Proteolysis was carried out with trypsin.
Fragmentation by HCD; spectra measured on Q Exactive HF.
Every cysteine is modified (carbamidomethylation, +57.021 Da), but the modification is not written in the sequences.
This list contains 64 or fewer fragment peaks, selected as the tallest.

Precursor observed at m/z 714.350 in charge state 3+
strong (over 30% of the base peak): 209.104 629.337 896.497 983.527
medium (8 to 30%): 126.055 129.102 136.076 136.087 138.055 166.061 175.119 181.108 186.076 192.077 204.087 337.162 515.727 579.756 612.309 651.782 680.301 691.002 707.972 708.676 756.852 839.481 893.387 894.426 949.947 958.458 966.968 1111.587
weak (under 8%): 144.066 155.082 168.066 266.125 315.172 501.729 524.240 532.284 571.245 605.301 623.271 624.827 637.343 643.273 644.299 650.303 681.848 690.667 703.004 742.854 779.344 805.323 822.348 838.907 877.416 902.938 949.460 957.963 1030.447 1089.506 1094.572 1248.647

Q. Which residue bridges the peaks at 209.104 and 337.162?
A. Spacing 128.058 -> glutamine (Q), residue mass 128.059.

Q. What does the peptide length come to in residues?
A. 21 residues long.

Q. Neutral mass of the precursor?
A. 2140.028 Da, where the mass equals 3 times (m/z − 1.00728).

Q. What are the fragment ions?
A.
ion	m/z
y1	175.119
y6	532.284
y7	629.337
y7 2+	315.172
y9	839.481
y10	896.497
y11	983.527
y12	1111.587
y13	1248.647
y13 2+	624.827
y14 2+	681.848
y17 2+	838.907
y18 2+	902.938
y19 2+	966.968
y20 3+	690.667
b2	209.104
b3	337.162
b6	650.303
b7	779.344
b8	893.387
b9	1030.447
b9 2+	515.727
b10 2+	579.756
b11 2+	623.271
b12 2+	651.782
b14 2+	756.852
y7-NH3	612.309
y18-NH3 2+	894.426
y19-H2O 2+	957.963
y19-NH3 2+	958.458
b10-NH3 2+	571.245
b12-NH3 2+	643.273
a2	181.108
prec-NH3 3+	708.676
internal GP	155.082
internal HQ	266.125
y20 3+ 13C	691.002

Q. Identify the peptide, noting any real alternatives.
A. AHQQNAENHQSGPIPGGSGVR
Probability correct: 99%